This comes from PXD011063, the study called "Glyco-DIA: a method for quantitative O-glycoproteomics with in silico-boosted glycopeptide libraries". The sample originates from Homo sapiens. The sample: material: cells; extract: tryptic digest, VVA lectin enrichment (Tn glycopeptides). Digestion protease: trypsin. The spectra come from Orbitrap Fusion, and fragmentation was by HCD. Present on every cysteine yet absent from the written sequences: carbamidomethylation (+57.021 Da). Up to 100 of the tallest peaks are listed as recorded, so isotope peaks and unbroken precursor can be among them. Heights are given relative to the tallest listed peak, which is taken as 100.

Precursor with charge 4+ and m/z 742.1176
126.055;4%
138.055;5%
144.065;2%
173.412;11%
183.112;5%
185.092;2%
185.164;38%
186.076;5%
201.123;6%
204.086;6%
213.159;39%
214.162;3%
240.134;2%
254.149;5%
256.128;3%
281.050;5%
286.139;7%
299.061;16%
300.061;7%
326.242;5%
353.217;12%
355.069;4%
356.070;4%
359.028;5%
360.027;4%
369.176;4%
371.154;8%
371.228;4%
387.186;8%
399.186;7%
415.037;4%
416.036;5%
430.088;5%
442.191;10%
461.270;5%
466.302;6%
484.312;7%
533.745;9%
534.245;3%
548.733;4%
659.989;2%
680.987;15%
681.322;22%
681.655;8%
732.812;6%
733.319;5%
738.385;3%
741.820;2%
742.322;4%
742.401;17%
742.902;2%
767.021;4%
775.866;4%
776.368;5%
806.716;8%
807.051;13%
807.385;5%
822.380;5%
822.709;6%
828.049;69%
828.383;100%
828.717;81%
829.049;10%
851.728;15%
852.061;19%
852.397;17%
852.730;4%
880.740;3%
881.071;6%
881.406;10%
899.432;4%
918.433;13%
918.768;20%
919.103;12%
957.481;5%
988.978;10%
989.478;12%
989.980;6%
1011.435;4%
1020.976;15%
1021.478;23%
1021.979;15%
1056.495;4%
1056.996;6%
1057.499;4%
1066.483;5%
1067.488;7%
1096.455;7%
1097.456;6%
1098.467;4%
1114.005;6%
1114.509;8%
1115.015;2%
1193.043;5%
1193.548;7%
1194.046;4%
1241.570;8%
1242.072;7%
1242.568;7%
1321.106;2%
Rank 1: VIISAPSADAPM(+15.99)FVM(+15.99)GVNHEKYDNSLK (prob. 99%)
Modifications: oxidation on M12 and oxidation on M15
Elemental formula: C130H205N33O42S2
Monoisotopic mass: 2964.4361 Da
Bonds covered: 10 of 26
Protein's organism: Homo sapiens
Order not shown by the fragments: V1-I2, S7-A8, P11-V14, M15-D23, N24-K27
Peaks accounted for:
mz,ion
828.38,y22³⁺ M+1
828.72,y22³⁺ M+2
828.05,y22³⁺
213.16,b2
185.16,a2
1021.48,y17²⁺ M+1
681.32,y17³⁺ M+1
918.77,y25³⁺ M+1
852.06,y23³⁺ M+1
852.40,y23³⁺ M+2
680.99,y17³⁺
1020.98,y17²⁺
1021.98,y17²⁺ M+2
851.73,y23³⁺
918.43,y25³⁺
919.10,y25³⁺ M+2
989.48,y17-CH4SO²⁺ M+1
881.41,y24³⁺ M+2
988.98,y17-CH4SO²⁺
829.05,y22³⁺ M+3
442.19,PSADA internal
1114.51,y19²⁺ M+1
681.66,y17³⁺ M+2
1241.57,y22²⁺
371.15,PSAD internal
1242.57,y22²⁺ M+2
484.31,b5
1193.55,y21²⁺ M+1
1242.07,y22²⁺ M+1
881.07,y24³⁺ M+1
1114.01,y19²⁺
201.12,IS internal
989.98,y17-CH4SO²⁺ M+2
1057.00,y18²⁺ M+1
466.30,b5-H2O
326.24,b3
776.37,y13²⁺ M+1
1193.04,y21²⁺
461.27,y4
183.11,IS-H2O internal
775.87,y13²⁺
1057.50,y18²⁺ M+2
1194.05,y21²⁺ M+2
852.73,y23³⁺ M+3
1056.50,y18²⁺
214.16,b2 M+1
880.74,y24³⁺
256.13,SAP internal
1115.02,y19²⁺ M+2
185.09,PS internal